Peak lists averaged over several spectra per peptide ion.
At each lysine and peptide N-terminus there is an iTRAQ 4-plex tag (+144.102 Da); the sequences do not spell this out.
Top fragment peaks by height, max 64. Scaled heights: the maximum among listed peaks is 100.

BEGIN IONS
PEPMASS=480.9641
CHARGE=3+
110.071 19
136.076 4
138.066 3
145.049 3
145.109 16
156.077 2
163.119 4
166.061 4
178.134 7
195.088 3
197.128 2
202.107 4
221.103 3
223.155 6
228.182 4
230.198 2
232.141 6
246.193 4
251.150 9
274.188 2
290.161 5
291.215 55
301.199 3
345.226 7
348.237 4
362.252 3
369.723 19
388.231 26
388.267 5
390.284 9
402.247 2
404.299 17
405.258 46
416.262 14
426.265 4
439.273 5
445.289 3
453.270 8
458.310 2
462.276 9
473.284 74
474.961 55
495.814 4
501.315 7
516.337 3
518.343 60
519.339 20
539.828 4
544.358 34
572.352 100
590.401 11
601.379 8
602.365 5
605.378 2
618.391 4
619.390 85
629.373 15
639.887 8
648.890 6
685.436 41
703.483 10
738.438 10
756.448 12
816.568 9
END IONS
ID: SLAGVLHTLNK
Assignment confidence: 99%
Mods: only the fixed ones
Molecular formula: C59[13C]6H113N17[15N]2O17
Calculated monoisotopic mass: 1439.8704 Da
Residues whose order the peaks leave open: none
Marked peaks: 110.07 -> imm. H; 145.11 -> whole tag; 223.16 -> int LH-CO; 232.14 -> b1; 251.15 -> int LH; 274.19 -> y1-NH3; 291.22 -> y1; 345.23 -> b2; 369.72 -> y5-H2O 2+; 388.23 -> y2-NH3; 388.27 -> a3; 405.26 -> y2; 416.26 -> b3; 426.27 -> y6-H2O 2+; 445.29 -> a4; 453.27 -> b8-H2O 2+; 462.28 -> b8 2+; 473.28 -> b4; 474.96 -> precursor-H2O 3+; 501.32 -> y3-NH3; 518.34 -> y3; 519.34 -> y3 13C; 539.83 -> y9-H2O 2+; 544.36 -> a5; 572.35 -> b5; 601.38 -> y4-H2O; 602.37 -> y4-NH3; 605.38 -> y10 2+; 619.39 -> y4; 685.44 -> b6; 738.44 -> y5-H2O; 756.45 -> y5

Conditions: Origin (species): Plasmodium falciparum. The peptide ions were fragmented by HCD.